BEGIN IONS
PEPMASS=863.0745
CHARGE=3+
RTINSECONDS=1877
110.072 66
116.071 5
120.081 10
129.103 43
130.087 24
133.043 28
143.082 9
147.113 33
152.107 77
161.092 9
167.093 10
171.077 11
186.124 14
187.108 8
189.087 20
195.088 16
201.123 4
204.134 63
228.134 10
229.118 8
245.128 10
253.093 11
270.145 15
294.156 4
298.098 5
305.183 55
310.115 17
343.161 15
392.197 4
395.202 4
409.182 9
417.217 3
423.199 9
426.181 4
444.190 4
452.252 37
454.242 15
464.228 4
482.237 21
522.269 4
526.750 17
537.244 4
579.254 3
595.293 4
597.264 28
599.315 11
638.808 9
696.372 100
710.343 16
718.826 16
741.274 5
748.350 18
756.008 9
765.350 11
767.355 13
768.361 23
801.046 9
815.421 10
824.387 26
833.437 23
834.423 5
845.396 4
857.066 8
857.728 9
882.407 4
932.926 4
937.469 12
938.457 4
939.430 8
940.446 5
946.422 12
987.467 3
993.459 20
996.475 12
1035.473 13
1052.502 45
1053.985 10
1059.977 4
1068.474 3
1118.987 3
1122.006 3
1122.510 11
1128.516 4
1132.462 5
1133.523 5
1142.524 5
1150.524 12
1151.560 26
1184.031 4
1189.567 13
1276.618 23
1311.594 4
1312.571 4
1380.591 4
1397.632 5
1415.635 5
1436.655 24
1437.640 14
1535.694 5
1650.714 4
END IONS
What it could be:
- STVGHDLNLDVC[+57.0215]SK[+68.0262]C[+57.0215]HPFFTGK (confidence 99%)
Matched intensity: 82%
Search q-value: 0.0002
Protein's organism: Escherichia coli
Annotation: Imm-H = 110.072 | Imm-F = 120.081 | y1-H2O = 129.103 | y1-NH3 = 130.087 | Imm-C(cam) = 133.043 | y1 = 147.113 | a2 = 161.092 | internal-GH-CO = 167.093 | b2-H2O = 171.077 | y2-H2O = 186.124 | y2-NH3 = 187.108 | b2 = 189.087 | internal-GH = 195.088 | internal-TV = 201.123 | y2 = 204.134 | internal-LN = 228.134 | internal-DL = 229.118 | internal-PF = 245.128 | internal-HD = 253.093 | b3-H2O = 270.145 | internal-VGH = 294.156 | internal-C[+57.0215]H = 298.098 | y3 = 305.183 | internal-GHD = 310.115 | internal-DLN = 343.161 | internal-PFF = 392.197 | internal-TVGH = 395.202 | internal-VGHD = 409.182 | y7++ = 417.217 | internal-GHDL = 423.199 | internal-C[+57.0215]SK[+68.0262]-H2O = 426.181 | internal-C[+57.0215]SK[+68.0262] = 444.190 | y4 = 452.252 | a5 = 454.242 | b5-H2O = 464.228 | b5 = 482.237 | b10++ = 526.750 | b6-H2O = 579.254 | y9++ = 595.293 | b6 = 597.264 | y5 = 599.315 | y10++ = 638.808 | y6 = 696.372 | b7 = 710.343 | y11++ = 718.826 | y19+++ = 767.355 | y12++ = 768.361 | y7-H2O = 815.421 | b8 = 824.387 | y7 = 833.437 | precursor-H2O+++ = 857.066 | y14++ = 882.407 | b9 = 937.469 | y15++ = 939.430 | b16++ = 946.422 | y16-NH3++ = 987.467 | y8 = 993.459 | b10-NH3 = 1035.473 | b10 = 1052.502 | b18-NH3++ = 1059.977 | b18++ = 1068.474 | y18++ = 1122.006 | b19-NH3++ = 1133.523 | y19++ = 1150.524 | b11 = 1151.560 | b20-NH3++ = 1184.031 | y9 = 1189.567 | y10 = 1276.618 | b12 = 1311.594 | y11 = 1436.655 | y12 = 1535.694 | y13 = 1650.714

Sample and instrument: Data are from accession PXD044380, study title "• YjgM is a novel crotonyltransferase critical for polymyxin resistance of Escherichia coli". Species of origin: Escherichia coli. Sample conditions: material: whole-cell protein; genotype: wild type; extract: crotonyl-lysine peptide enrichment. Proteins were cut into peptides with trypsin. Acquired on Q Exactive with HCD.